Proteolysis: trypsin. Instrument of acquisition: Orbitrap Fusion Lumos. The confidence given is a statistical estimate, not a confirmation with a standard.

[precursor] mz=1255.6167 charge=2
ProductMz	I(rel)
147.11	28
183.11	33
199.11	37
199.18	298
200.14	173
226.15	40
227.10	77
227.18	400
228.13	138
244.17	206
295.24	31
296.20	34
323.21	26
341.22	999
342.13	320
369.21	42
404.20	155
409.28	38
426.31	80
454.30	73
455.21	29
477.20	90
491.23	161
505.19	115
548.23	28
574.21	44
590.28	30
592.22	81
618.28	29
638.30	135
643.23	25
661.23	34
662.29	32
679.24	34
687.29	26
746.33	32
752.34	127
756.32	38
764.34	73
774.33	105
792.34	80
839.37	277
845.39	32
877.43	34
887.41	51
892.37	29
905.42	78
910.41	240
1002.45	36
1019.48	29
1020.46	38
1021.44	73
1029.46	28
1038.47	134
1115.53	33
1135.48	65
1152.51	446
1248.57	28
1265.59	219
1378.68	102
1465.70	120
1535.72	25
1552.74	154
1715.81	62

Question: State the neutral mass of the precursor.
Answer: The m/z less the proton mass (1.00728), all multiplied by 2, is 2509.219 Da.

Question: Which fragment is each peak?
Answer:
147.11	y1
199.11	internal PE-CO
199.18	a2
200.14	internal IN-CO
226.15	y2-H2O
227.10	internal PE
227.18	b2
228.13	internal IN
244.17	y2
323.21	b3-H2O
341.22	b3
342.13	internal PED
404.20	y3
426.31	a4
454.30	b4
455.21	internal LPED
491.23	y4
505.19	internal PEDY
592.22	internal PEDYS
638.30	y5
752.34	y6
839.37	y7
910.41	y8
1020.46	y9-H2O
1021.44	y9-NH3
1038.47	y9
1115.53	b10-NH3
1135.48	y10-NH3
1152.51	y10
1248.57	y11-NH3
1265.59	y11
1378.68	y12
1465.70	y13
1535.72	y14-NH3
1552.74	y14
1715.81	y15

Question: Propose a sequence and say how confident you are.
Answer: LINLPEDYSSLINQASNFSC(+57.02)PK, very high, 99%

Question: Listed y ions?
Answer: y1, y2, y3, y4, y5, y6, y7, y8, y9, y10, y11, y12, y13, y14 and y15.

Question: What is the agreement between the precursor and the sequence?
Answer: theoretical_mz=1255.6152; error=+1.2 ppm.

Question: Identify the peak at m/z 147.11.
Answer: Peak m/z 147.11 -> y1: the last residue (K), charge 1+.